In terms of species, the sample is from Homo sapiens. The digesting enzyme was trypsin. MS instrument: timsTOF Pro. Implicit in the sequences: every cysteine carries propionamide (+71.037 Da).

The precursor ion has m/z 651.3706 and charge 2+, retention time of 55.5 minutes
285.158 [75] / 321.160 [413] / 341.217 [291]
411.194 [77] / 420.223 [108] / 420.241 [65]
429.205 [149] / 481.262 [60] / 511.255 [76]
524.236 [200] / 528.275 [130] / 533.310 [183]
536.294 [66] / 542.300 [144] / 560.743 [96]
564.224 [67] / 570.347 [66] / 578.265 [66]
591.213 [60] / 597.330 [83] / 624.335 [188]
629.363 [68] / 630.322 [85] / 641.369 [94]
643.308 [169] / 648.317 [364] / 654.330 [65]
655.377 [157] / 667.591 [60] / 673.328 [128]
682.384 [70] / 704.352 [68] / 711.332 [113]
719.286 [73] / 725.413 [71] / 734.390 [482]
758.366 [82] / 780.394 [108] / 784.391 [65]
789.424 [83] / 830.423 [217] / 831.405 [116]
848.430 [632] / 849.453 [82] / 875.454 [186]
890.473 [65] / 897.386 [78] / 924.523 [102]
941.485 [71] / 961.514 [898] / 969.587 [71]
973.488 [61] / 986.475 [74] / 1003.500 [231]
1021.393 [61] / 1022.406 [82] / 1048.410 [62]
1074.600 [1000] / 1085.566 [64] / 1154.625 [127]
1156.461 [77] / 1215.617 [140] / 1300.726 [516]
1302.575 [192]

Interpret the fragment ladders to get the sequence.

A neutral mass of 1300.727 Da follows from the precursor at m/z 651.3706 with charge 2+.

Starting from water plus a proton (19.018), the y series reads from the C-terminus:
y2 321.160: +302.142 = a mass that would fit C(+71.04) + K
y3 420.223: +99.063 = V
y4 533.310: +113.087 = L/I
y6 734.390: +201.080 = a mass that would fit N + S
y7 848.430: +114.040 = N
y8 961.514: +113.084 = L/I
y9 1074.600: +113.086 = L/I
From: last y ion; to: whole peptide (MH+); difference: 227.13 = a mass that would fit A + R, or L/I + N, or Q + V

The b series goes from the N-terminus, and its starting value is a proton (1.007):
b ion 341.217: +340.210 = residues left unassigned
b ion 655.377: +314.160 = a mass that would fit K + W

The complement of y 734.390 lies 87.03 from b 655.377: S
The complement of y 533.310 lies 114.05 from b 655.377: N

Result: <gap 227.13>LLNSNLV<gap 302.142>, incomplete where a mass is shown. L stands for leucine or isoleucine, which have the same mass.

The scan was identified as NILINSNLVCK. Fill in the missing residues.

The gap of 227.13 is NI, calculated 227.127.
The gap of 302.142 is C[+71.0371]K, calculated 302.141.
The peptide's calculated mass is 1300.717 Da.

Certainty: very strong, 99%
Marked peaks: 321.160: y2 +CK | 420.223: y3 +V | 533.310: y4 +L | 734.390: y6 +SN | 848.430: y7 +N | 961.514: y8 +I | 481.262: y8^2 | 1074.600: y9 +L | 341.217: b3 +NIL | 655.377: b6 +INS | 630.322: y5-NH3 | 830.423: y7-H2O | 831.405: y7-NH3